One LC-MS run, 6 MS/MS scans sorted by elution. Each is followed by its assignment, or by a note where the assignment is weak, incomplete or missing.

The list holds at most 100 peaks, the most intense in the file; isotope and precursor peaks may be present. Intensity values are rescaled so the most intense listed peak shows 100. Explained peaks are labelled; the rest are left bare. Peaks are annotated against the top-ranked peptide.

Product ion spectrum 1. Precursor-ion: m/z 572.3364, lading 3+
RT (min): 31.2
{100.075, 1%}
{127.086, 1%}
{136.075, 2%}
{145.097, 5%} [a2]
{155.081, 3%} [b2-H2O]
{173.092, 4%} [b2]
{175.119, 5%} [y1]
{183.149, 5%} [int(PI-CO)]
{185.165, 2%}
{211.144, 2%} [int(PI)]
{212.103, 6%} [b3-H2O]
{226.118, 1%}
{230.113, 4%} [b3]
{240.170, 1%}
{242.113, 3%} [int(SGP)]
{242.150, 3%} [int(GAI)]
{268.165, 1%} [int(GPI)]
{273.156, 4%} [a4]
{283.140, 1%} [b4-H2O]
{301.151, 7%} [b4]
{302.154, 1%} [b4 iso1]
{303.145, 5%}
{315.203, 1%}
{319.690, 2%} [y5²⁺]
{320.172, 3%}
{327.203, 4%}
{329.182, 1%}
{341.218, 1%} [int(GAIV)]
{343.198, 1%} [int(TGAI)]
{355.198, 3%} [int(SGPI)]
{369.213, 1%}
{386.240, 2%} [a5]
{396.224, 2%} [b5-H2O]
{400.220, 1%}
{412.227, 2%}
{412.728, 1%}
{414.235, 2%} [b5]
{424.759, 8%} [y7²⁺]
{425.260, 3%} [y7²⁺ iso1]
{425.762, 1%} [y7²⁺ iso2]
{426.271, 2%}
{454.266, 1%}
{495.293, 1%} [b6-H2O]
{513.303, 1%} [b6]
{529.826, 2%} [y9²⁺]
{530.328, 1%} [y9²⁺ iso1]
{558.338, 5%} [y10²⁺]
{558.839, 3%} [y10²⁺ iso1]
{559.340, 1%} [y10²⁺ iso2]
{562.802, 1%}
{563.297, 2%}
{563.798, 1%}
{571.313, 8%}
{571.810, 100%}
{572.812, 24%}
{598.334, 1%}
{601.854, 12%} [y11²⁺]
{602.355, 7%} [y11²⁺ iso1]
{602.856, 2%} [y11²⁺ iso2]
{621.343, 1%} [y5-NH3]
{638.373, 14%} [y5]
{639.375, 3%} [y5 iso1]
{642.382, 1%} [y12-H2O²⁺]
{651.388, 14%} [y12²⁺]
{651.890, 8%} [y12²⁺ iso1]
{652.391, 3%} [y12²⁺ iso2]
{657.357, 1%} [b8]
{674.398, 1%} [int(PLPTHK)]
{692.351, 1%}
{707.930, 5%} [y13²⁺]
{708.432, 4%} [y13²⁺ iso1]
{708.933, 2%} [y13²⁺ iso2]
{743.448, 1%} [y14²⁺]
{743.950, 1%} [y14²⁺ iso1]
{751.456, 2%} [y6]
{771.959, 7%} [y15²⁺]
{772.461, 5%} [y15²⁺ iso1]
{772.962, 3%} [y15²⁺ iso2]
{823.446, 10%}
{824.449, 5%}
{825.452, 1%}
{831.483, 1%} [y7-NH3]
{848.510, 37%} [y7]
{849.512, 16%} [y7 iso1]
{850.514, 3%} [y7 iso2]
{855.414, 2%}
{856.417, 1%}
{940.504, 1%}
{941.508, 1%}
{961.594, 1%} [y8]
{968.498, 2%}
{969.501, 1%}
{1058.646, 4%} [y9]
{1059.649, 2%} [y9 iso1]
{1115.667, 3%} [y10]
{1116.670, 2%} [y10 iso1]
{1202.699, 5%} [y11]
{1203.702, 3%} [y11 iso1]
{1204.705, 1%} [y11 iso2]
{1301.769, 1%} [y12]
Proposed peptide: ATGAIVSGPIPLPTHKR
Assignment confidence: 99%
Modifications: none | Elemental formula: C77H131N23O21 | Intensity explained: 58% | Backbone bonds with an ion: 12 of 16 | Protein's organism: Prevotella intermedia | Observed mass: 1713.987 Da
Likely also present: YRPQFYLR, 2+, precursor 571.81. Ions: b2 320.172; y4 598.334; b5 692.351; y6 823.446; b6 855.414; b7 968.498

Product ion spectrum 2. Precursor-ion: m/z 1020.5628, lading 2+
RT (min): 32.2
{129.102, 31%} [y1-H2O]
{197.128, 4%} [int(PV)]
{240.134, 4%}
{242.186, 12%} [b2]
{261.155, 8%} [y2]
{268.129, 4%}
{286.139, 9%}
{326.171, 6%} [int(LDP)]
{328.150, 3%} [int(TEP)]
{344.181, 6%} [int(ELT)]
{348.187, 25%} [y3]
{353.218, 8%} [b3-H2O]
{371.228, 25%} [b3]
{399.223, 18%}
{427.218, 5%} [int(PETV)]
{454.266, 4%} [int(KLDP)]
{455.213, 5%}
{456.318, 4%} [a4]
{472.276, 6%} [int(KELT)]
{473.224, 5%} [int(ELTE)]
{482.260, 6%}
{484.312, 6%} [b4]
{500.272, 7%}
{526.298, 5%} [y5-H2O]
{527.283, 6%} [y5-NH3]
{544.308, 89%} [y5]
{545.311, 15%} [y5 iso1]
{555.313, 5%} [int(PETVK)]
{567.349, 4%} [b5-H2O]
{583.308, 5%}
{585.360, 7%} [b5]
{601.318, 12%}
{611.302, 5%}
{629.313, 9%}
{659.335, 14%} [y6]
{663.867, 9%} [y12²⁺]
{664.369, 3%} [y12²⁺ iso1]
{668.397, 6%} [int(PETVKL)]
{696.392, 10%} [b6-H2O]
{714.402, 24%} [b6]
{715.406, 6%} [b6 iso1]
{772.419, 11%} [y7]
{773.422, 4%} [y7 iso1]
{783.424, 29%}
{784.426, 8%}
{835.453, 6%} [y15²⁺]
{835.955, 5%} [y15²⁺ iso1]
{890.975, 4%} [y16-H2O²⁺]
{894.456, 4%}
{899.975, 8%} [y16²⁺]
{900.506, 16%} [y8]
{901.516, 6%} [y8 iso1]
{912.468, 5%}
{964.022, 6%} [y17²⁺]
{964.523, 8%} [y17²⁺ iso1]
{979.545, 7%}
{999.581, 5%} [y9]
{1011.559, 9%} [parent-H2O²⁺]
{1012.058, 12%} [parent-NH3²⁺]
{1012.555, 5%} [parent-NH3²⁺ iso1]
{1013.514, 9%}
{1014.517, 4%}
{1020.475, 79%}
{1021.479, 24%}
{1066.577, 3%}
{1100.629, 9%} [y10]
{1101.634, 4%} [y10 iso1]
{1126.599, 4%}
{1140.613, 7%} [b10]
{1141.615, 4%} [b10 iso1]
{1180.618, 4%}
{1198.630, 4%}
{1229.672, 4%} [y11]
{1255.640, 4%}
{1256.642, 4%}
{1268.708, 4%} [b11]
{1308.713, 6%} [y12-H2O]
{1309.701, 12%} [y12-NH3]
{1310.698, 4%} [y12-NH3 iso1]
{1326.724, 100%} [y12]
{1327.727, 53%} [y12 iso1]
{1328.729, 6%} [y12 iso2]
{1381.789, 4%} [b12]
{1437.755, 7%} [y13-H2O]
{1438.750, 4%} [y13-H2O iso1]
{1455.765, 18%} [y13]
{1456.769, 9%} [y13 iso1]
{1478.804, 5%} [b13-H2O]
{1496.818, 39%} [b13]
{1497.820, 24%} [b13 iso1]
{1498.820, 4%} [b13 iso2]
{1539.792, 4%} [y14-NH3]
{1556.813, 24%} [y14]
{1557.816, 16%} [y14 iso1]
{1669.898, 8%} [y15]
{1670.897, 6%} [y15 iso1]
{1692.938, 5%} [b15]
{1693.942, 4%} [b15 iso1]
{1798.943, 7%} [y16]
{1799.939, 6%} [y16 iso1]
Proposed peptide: IKELTEPETVKLDPVSNK
Assignment confidence: 99%
Modifications: none | Elemental formula: C90H154N22O31 | Intensity explained: 76% | Backbone bonds with an ion: 15 of 17 | Observed mass: 2039.111 Da

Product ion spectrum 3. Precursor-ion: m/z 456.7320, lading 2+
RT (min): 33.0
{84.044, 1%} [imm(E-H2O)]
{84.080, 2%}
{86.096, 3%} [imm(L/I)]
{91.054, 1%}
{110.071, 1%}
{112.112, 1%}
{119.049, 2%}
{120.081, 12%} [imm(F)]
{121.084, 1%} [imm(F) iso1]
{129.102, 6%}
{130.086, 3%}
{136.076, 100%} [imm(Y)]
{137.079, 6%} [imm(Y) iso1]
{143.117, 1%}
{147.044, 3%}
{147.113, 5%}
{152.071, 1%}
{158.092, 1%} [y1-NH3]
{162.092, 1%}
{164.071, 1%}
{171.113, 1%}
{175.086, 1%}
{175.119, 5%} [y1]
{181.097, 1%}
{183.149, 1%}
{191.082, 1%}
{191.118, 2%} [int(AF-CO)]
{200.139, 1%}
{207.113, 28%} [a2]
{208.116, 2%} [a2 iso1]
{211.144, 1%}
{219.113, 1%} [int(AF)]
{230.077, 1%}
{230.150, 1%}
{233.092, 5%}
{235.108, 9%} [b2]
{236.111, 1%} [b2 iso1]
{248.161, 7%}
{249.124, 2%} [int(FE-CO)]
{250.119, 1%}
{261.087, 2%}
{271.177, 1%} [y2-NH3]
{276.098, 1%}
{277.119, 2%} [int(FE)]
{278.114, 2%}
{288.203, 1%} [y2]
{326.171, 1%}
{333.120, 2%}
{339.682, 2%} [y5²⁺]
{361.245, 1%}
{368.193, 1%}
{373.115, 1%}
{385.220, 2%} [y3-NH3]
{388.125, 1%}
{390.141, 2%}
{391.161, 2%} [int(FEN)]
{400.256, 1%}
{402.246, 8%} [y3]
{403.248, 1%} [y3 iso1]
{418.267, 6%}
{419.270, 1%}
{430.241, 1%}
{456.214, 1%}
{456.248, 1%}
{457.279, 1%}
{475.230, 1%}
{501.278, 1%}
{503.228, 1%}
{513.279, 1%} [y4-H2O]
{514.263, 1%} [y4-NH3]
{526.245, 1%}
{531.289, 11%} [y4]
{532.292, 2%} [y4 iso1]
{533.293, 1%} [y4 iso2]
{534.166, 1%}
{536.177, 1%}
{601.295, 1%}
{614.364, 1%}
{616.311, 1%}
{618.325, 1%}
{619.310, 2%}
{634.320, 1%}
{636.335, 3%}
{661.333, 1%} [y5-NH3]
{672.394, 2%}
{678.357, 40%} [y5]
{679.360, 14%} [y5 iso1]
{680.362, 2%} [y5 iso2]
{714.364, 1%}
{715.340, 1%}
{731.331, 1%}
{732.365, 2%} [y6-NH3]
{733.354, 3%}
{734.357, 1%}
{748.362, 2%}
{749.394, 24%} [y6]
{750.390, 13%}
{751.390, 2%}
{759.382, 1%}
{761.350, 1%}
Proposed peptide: YAFENLR
Assignment confidence: 99%
Modifications: none | Elemental formula: C42H61N11O12 | Intensity explained: 73% | Backbone bonds with an ion: 6 of 6 | Observed mass: 911.449 Da

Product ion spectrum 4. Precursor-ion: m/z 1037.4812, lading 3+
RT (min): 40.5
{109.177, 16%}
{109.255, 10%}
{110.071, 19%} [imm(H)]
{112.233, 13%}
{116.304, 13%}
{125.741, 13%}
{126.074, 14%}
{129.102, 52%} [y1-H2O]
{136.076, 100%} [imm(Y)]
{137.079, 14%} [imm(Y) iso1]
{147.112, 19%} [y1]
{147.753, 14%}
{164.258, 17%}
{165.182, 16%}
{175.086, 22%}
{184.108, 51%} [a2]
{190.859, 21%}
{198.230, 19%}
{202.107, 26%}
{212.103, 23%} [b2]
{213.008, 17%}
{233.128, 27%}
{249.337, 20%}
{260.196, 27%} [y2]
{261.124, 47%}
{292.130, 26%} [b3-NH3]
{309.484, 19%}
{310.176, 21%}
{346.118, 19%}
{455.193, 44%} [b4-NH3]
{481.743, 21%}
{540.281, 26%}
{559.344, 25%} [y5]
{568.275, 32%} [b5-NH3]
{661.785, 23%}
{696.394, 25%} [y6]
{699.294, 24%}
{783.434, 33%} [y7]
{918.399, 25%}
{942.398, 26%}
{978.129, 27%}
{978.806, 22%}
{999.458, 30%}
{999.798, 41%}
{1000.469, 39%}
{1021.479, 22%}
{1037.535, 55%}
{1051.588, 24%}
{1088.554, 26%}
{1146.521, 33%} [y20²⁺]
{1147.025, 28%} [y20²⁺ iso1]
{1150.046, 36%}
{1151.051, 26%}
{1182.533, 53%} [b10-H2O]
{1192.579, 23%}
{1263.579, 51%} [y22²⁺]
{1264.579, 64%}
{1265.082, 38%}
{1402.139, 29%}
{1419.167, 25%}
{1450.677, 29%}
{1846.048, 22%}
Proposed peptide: NPPYLYAMSYNQM[Oxidation]HNSEATVSHALDIK
Assignment confidence: 50%
Other contenders: NPPYLYAM[Oxidation]SYNQMHNSEATVSHALDIK (40%)
Same sequence; the site is what is uncertain.
Observed mass: 3109.422 Da

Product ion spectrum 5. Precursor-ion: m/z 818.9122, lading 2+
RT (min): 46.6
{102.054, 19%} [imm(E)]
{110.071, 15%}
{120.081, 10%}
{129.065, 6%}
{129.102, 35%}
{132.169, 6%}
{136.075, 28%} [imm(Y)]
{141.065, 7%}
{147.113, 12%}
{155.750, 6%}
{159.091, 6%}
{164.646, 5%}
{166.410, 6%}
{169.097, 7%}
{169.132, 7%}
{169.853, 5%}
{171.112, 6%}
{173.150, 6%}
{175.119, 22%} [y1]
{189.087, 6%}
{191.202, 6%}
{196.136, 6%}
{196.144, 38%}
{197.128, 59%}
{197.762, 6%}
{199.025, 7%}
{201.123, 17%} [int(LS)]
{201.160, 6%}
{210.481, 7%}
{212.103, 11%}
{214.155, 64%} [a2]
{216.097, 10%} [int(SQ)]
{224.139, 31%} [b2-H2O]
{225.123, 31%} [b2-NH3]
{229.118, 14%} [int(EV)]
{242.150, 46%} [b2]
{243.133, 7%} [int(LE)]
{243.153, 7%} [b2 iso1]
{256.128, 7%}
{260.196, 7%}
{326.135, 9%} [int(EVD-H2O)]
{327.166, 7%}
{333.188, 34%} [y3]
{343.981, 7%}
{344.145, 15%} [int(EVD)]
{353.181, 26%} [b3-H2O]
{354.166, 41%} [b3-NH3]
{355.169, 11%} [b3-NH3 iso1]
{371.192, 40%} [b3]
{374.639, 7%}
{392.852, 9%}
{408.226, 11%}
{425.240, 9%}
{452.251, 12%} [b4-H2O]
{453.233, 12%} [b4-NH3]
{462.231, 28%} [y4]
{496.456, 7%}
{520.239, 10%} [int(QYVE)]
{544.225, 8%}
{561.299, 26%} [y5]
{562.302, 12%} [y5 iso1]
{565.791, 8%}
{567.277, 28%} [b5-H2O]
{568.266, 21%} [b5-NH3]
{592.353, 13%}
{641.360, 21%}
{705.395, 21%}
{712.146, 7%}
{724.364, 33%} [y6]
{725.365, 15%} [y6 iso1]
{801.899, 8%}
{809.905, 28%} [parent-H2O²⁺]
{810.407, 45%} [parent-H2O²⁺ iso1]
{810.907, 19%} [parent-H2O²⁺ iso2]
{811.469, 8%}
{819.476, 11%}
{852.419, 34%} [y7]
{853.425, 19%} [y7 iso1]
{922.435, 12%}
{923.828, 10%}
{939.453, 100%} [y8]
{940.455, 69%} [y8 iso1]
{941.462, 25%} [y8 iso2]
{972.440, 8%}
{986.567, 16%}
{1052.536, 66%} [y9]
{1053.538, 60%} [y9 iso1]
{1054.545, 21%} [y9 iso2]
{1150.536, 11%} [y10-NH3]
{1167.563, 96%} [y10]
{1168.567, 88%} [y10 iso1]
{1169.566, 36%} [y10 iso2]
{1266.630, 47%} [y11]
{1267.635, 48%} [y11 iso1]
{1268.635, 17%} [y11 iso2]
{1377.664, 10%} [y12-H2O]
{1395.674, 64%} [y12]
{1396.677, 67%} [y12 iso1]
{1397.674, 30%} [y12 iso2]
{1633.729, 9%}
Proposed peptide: QLEVDLSQYVEASR
Assignment confidence: 99%
Modifications: none | Elemental formula: C70H113N19O26 | Intensity explained: 76% | Backbone bonds with an ion: 11 of 13 | Protein's organism: Prevotella intermedia | Observed mass: 1635.810 Da

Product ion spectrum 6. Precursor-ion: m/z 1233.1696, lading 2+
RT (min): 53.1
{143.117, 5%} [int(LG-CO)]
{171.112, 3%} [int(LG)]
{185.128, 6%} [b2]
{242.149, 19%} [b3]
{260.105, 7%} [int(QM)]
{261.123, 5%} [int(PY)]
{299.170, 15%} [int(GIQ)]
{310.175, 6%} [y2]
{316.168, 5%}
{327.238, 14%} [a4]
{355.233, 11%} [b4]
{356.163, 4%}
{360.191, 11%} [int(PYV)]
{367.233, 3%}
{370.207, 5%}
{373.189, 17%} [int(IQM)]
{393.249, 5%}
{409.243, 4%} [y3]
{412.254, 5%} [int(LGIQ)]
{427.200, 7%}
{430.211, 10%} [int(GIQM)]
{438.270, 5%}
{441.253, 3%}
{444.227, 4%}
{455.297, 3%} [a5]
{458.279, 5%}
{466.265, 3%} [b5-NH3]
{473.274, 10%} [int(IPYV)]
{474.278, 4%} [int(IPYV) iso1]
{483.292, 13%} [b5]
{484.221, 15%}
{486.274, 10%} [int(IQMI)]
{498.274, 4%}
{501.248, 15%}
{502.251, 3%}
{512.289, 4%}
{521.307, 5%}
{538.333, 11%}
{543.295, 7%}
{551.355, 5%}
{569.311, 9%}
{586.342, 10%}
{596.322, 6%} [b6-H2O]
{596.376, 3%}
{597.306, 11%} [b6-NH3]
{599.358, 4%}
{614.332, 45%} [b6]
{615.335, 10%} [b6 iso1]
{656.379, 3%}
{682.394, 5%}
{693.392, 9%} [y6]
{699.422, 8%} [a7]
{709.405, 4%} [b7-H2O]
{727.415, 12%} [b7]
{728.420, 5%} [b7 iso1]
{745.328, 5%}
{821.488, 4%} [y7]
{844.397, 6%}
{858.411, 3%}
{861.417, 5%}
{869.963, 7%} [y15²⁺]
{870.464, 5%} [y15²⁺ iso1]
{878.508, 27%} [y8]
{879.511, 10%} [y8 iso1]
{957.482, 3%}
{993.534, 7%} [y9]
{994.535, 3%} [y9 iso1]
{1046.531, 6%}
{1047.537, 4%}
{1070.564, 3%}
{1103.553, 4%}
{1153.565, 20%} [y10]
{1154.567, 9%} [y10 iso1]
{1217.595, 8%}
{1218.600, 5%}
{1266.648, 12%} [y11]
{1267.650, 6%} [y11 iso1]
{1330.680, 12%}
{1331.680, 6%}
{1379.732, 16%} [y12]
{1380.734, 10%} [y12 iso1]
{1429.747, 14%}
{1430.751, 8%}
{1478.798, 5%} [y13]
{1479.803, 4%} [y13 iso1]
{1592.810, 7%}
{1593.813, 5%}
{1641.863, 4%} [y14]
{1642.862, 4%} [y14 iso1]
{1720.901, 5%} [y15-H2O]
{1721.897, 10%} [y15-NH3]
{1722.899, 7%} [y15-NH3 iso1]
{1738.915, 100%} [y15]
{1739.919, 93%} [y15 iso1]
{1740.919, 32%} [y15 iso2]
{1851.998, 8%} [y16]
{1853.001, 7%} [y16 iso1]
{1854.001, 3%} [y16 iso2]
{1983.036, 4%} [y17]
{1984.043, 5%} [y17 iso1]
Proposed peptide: ALGIQMIPYVLIC[Carbamidomethyl]DGKGNIVYK
Assignment confidence: 99%
Modifications: carbamidomethylation on C13 | Elemental formula: C113H185N27O30S2 | Intensity explained: 74% | Backbone bonds with an ion: 17 of 21 | Observed mass: 2464.325 Da

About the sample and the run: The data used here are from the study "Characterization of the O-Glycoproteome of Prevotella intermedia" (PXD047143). In terms of species, the sample is from Prevotella intermedia ATCC 25611 = DSM 20706. Sample details: strain: ATCC 25611. Proteins were digested with trypsin. Spectrometer: Orbitrap Fusion Lumos.